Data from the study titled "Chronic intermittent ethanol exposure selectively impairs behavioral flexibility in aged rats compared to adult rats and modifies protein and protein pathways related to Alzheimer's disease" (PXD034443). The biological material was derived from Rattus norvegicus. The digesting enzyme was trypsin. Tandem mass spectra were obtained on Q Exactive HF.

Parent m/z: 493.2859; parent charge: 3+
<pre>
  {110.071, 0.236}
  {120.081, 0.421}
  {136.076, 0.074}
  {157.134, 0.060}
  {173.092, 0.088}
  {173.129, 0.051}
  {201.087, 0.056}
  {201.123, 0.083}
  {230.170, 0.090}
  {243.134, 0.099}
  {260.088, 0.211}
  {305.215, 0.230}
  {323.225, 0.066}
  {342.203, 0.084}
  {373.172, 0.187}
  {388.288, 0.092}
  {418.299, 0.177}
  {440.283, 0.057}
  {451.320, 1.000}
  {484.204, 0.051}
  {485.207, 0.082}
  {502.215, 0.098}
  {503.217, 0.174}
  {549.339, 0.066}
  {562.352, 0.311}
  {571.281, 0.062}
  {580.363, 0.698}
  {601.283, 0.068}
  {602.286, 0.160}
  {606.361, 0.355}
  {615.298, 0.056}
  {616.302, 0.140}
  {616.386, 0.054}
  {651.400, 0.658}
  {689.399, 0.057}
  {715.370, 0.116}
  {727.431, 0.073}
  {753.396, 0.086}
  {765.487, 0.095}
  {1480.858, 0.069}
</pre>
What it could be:
1. ISGDLEVLAEK[+304.2071], 98%
Chemical formula: C59[13C]7H113N13[15N]2O22
Monoisotopic mass: 1476.8360 Da
Precursor neutral mass: 1476.836 Da
Stretches of unproven order: I1-S2, G3-D4, L5-E6, V7-L8
Marked peaks:
mz,ion
173.09,internal AE-CO
173.13,a(2)
201.09,internal AE
201.12,b(2)
243.13,internal LE
260.09,internal SGD
305.22,cleaved tag
342.20,internal LEV
373.17,b(4)
451.32,y(1)
562.35,y(2)-H2O
580.36,y(2)
615.30,b(6)
651.40,y(3)